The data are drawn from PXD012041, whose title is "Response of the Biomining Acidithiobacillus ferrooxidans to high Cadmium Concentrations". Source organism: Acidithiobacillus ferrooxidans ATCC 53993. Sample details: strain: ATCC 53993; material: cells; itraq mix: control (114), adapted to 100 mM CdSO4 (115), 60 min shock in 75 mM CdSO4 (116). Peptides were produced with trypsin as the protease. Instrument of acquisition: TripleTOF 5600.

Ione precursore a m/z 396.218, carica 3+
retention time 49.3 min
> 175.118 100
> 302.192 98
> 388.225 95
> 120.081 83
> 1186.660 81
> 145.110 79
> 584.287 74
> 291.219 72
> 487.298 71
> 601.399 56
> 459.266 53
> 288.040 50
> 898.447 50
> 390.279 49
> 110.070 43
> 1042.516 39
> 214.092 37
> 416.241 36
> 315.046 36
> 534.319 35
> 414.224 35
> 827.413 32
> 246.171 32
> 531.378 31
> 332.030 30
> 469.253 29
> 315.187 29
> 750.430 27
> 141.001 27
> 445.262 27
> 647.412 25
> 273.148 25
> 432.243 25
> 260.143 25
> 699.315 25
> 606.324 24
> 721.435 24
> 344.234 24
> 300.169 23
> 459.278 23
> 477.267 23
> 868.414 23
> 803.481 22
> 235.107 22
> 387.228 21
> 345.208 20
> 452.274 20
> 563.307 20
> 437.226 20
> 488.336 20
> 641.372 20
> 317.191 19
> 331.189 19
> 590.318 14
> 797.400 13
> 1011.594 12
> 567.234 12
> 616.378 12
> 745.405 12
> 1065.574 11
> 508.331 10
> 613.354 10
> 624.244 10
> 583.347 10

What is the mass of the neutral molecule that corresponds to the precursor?
The calculation (m/z − 1.00728) × 3 returns 1185.632 Da.

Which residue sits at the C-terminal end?
R (arginine).

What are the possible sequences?
(itraq4)-AK(itraq4)DFFDR, 95%

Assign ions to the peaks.
imm F (120.08), tag ion (145.11), y1 (175.12), b3(2+) (302.19), b2 (488.34), y4 (584.29), y5 (699.32), b4 (750.43)

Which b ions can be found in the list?
b2, b3 and b4.